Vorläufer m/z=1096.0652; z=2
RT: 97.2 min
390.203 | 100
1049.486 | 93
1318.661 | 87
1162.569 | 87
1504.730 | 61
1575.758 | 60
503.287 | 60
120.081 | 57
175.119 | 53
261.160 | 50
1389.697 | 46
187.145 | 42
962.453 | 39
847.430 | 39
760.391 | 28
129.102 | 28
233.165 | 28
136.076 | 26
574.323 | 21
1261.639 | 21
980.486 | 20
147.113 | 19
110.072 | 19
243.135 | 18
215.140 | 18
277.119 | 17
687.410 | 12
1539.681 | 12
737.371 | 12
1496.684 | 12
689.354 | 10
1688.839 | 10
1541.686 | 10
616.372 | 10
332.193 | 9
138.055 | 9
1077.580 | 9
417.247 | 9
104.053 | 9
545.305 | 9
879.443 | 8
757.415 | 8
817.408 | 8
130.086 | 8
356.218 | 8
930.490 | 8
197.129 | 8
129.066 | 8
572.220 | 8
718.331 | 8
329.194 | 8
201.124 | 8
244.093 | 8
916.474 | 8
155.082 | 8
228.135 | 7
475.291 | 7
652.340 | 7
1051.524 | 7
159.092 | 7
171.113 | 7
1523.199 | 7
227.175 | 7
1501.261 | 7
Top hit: IFELLADAGVISDSTNGALER (99%)
Monoisotopic mass: 2190.1168 Da; Intensity explained: 73%; Source protein: Protein furry homolog (FRY, Q5TBA9); Location: 1036-1056; Species: Homo sapiens; Observed mass: 2190.116 Da; Stretches of unproven order: I1-F2, T15-N16, G17-A18, L19-E20
Assigned peaks:
imm. F: 120.08
int. AG: 129.07
y1: 175.12
int. IS: 201.12
int. EL-CO: 215.14
int. LL: 227.18
int. AGV: 228.14
a2: 233.17
int. EL: 243.14
int. DAG: 244.09
b2: 261.16
int. FE: 277.12
int. ELL: 356.22
b3: 390.20
y3: 417.25
a4: 475.29
b4: 503.29
y5: 545.31
b5: 616.37
b6: 687.41
y7: 760.39
y8: 847.43
b9: 930.49
y9: 962.45
y10: 1049.49
y11: 1162.57
y12: 1261.64
y13: 1318.66
y14: 1389.70
y15: 1504.73
y16: 1575.76
y17: 1688.84

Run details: Species: Homo sapiens. Conditions of this sample: material: kidney tissue; method: LC-MS/MS, Q Exactive HF. Cleaved with trypsin. These are HCD spectra.